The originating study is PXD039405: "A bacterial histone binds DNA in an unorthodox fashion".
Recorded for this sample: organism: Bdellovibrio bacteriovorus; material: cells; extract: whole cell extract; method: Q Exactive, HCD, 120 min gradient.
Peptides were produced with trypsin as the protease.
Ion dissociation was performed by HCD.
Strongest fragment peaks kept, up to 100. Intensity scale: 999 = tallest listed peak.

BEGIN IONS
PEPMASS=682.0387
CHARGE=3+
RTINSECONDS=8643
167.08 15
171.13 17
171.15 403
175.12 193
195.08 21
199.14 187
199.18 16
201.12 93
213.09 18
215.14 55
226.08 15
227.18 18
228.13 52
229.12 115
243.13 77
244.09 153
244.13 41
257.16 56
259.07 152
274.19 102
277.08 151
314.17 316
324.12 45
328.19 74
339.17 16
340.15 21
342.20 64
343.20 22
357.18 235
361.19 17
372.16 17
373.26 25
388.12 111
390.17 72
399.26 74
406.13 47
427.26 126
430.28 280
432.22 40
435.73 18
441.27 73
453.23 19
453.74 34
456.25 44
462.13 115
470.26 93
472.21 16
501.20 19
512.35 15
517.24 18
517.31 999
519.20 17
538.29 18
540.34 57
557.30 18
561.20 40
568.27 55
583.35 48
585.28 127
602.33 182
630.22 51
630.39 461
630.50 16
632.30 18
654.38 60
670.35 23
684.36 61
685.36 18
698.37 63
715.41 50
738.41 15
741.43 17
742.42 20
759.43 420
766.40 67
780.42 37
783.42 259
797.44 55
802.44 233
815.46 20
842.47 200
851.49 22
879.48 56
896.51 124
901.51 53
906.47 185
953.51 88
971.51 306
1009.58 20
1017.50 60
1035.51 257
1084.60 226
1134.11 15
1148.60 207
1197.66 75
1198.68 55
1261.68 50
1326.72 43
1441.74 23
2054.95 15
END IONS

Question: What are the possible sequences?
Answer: VVDLLNEIIEM[Oxidation]EISGVVR [almost certain]

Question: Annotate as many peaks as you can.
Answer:
175.12  y1
274.19  y2
373.26  y3
430.28  y4
517.31  y5
630.39  y6
759.43  y7
906.47  y8
453.74  y8++
1035.51  y9
1148.60  y10
1261.68  y11
199.14  b2
314.17  b3
427.26  b4
540.34  b5
654.38  b6
783.42  b7
896.51  b8
1009.58  b9
257.16  y2-NH3
741.43  y7-H2O
842.47  y8-CH4SO
971.51  y9-CH4SO
1017.50  y9-H2O
1084.60  y10-CH4SO
766.40  b7-NH3
879.48  b8-NH3
171.15  a2
399.26  a4
512.35  a5
199.18  int(LL-CO)
201.12  int(IS)
215.14  int(EI-CO)
226.08  int(NE-H2O)
227.18  int(LL)
228.13  int(LN)
229.12  int(DL)
243.13  int(EI)
244.09  int(NE)
244.13  int(SGV)
259.07  int(EM[Oxidation]-H2O)
277.08  int(EM[Oxidation])
328.19  int(VDL)
339.17  int(LNE-H2O)
342.20  int(DLL)
357.18  int(LNE)
372.16  int(IEM[Oxidation]-H2O)
388.12  int(EM[Oxidation]E-H2O)
390.17  int(IEM[Oxidation])
406.13  int(EM[Oxidation]E)
441.27  int(VDLL)
456.25  int(DLLN)
470.26  int(LLNE)

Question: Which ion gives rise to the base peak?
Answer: m/z 517.31 is assigned as y5, that is, the last 5 residues (SGVVR), charge 1+.